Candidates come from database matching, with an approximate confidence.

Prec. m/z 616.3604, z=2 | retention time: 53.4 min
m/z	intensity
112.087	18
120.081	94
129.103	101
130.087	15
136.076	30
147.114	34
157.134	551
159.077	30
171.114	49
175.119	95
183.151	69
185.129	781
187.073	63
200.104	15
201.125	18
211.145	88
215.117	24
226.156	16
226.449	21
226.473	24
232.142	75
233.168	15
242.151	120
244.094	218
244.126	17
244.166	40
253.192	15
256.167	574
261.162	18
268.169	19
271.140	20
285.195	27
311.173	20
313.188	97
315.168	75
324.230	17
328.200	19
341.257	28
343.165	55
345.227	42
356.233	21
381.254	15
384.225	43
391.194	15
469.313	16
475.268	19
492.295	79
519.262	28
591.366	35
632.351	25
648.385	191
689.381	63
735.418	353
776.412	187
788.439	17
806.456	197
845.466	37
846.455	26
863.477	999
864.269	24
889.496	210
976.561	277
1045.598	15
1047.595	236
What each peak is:
112.087: imm R-NH3
120.081: imm F
157.134: a2
159.077: internal AS
171.114: internal LG
175.119: y1
185.129: b2
215.117: y2-NH3
232.142: y2
233.168: internal FI-CO
242.151: internal ALG
256.167: b3
261.162: internal FI
313.188: internal ALGA
315.168: internal ASGV
328.200: y3-NH3
345.227: y3
475.268: y4-NH3
492.295: y4
591.366: y5
648.385: y6
735.418: y7
788.439: y8-H2O
806.456: y8
845.466: y9-H2O
846.455: y9-NH3
863.477: y9
976.561: y10
1047.595: y11
Top hit: ALALGASGVFIGR, 0.99
Molecular formula: C56H94N16O15 | Monoisotopic mass: 1230.7085 Da | Explained intensity: 76% | Precursor neutral mass: 1230.706 Da

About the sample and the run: The protease used was trypsin. Fragmentation was done with HCD.